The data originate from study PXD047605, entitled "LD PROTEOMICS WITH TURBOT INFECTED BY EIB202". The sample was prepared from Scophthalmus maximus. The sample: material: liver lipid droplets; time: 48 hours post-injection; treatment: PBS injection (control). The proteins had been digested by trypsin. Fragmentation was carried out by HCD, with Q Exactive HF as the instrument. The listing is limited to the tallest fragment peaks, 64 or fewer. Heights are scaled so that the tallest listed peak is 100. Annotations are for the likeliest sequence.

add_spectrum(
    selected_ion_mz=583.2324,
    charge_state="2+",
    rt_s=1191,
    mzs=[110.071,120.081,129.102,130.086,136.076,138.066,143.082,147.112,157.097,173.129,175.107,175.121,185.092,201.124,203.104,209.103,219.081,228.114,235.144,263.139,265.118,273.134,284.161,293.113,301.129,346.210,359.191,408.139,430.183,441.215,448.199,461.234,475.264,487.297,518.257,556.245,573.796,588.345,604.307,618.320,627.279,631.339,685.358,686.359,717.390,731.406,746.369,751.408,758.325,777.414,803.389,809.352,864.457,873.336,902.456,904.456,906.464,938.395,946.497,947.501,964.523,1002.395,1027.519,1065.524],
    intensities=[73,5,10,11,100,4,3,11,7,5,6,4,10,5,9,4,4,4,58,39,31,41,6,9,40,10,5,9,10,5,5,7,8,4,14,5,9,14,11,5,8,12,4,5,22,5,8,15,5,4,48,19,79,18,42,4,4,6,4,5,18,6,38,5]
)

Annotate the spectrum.
147.112 (y1), 441.215 (y3), 556.245 (y4), 627.279 (y5), 758.325 (y6), 873.336 (y7), 1002.395 (y8), 293.113 (b2), 408.139 (b3), 129.102 (y1-H2O), 130.086 (y1-NH3), 809.352 (y7-CH4SO), 938.395 (y8-CH4SO), 265.118 (a2), 120.081 (immonium F), 136.076 (immonium Y)

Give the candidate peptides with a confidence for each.
1. YEDMADFM[+15.9949]K [firm]
Likely also present: HYFIEVNSR (2+), giving 301.129 (b2), 448.199 (b3), 475.264 (y4), 604.307 (y5), 717.390 (y6), 864.457 (y7), 1027.519 (y8)